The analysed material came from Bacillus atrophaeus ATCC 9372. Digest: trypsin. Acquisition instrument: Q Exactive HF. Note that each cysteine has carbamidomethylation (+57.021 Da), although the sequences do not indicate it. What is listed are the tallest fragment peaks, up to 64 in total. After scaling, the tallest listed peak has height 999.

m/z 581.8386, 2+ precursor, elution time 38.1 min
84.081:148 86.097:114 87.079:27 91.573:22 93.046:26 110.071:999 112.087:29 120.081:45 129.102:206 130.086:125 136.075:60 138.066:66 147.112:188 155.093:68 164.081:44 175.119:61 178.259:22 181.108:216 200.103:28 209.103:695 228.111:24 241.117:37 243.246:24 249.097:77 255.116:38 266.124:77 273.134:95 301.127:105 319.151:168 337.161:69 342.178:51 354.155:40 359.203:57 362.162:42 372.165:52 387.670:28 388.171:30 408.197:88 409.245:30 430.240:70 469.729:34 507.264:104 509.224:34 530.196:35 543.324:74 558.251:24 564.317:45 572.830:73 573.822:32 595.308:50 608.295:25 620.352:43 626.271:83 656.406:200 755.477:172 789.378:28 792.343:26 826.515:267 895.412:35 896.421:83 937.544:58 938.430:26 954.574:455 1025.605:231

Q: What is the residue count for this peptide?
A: Peptide length = 11 residues.

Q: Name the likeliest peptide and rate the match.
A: HAQAVILAPSR, probability 99%

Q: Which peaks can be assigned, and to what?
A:
- 175.12: y1 +R
- 359.20: y3 +PS
- 430.24: y4 +A
- 543.32: y5 +L
- 656.41: y6 +I
- 755.48: y7 +V
- 826.52: y8 +A
- 954.57: y9 +Q
- 1025.61: y10 +A
- 209.10: b2 +HA
- 337.16: b3 +Q
- 408.20: b4 +A
- 507.26: b5 +V
- 620.35: b6 +I
- 342.18: y3-NH3
- 937.54: y9-NH3
- 319.15: b3-H2O
- 181.11: a2
- 572.83: precursor-H2O^2
- 200.10: internal-AQ
- 86.10: immonium L/I
- 110.07: immonium H
- 112.09: immonium R-NH3

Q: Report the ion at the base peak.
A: mz=110.071; ion=immonium H; description=the immonium ion of histidine

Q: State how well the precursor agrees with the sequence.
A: That is an error of +0.7 ppm, since the calculated m/z is 581.8382.

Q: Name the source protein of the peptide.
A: ATP-dependent RNA helicase (BATR1942_01310, A0ABM5LTU3), residues 72 to 82.